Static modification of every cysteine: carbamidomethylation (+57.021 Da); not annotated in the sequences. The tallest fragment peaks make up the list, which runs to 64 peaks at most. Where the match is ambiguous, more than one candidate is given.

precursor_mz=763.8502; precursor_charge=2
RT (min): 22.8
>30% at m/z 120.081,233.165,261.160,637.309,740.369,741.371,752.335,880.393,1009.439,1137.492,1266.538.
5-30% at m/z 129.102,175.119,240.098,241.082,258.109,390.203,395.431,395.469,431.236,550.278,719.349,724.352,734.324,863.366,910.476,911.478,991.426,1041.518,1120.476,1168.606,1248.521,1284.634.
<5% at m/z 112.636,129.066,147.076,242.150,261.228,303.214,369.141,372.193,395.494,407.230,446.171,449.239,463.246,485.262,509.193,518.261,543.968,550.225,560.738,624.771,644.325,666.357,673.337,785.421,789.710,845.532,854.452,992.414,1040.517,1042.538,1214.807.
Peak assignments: 175.119 [y1 +R], 303.214 [y2 +K], 463.246 [y3 +C], 550.278 [y4 +S], 637.309 [y5 +S], 752.335 [y6 +D], 880.393 [y7 +Q], 1009.439 [y8 +E], 1137.492 [y9 +Q], 1266.538 [y10 +E], 261.160 [b2 +FL], 390.203 [b3 +E], 518.261 [b4 +Q], 734.324 [y6-18], 863.366 [y7-17], 991.426 [y8-18], 992.414 [y8-17], 1120.476 [y9-17], 560.738 [y9-17^2], 1248.521 [y10-18], 624.771 [y10-18^2], 372.193 [b3-18], 233.165 [a2], 240.098 [internal EQ-18], 258.109 [internal EQ], 120.081 [immonium F]
Ranked matches:
#1 FLEQEQDSSCKR (0.99)
Elemental formula: C62H99N19O24S
Error: +1.8 ppm
Matched intensity: 66%
Bonds covered: 10 of 11
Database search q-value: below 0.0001
Source protein: Coatomer subunit beta (A0A3Q0KKR9)
Protein positions: 179-190
Taxon: Schistosoma mansoni
Order not shown by the fragments: F1-L2

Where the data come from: Sample species: Schistosoma mansoni. Conditions of this sample: material: esophageal fragment; time: adult, 45 days after mouse infection. Digestion enzyme: trypsin.